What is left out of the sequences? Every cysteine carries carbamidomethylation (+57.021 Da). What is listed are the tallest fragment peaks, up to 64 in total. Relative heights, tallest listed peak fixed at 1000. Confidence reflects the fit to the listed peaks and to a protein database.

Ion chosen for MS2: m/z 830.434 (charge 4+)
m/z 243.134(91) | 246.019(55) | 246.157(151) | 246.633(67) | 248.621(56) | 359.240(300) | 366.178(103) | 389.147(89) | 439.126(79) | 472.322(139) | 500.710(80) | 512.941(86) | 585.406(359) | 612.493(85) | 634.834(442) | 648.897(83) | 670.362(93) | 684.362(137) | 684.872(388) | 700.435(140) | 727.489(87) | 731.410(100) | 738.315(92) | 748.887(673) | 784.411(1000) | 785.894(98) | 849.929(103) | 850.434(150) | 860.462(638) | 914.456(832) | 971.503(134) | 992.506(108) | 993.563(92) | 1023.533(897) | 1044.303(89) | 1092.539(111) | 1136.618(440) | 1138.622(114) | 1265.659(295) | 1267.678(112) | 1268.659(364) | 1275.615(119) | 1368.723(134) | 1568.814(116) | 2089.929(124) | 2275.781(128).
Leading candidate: VEHIIREDYLVEAMEILELYCDLLLAR (0.99)
Elemental formula: C149H240N36O45S2 | Calculated monoisotopic mass: 3317.7040 Da | Protein: IST1 homolog (IST1, P53990) | Position in protein: 56-82 | Taxon: Homo sapiens | Stretches of unproven order: V1-H3, I4-D8, Y9-L10, A26-R27
Peak assignments: internal-EI 243.134 | y2 246.157 | y3 359.240 | b3 366.178 | internal-CDL 389.147 | internal-YCD 439.126 | y4 472.322 | y5 585.406 | b10++ 634.834 | b11++ 684.362 | y6 700.435 | b6-NH3 731.410 | b12++ 748.887 | b13++ 784.411 | b14++ 849.929 | b14++ isotope 850.434 | y7 860.462 | b15++ 914.456 | b8 992.506 | y8 1023.533 | y9 1136.618 | y10 1265.659 | b10 1268.659

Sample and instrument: Sample from Homo sapiens. Sample conditions: strain: OVCAR5; material: exosomes from cell culture; health: epithelial ovarian cancer; method: Q Exactive LC-MS/MS. Peptides were generated by digestion with trypsin. The fragmentation method was HCD.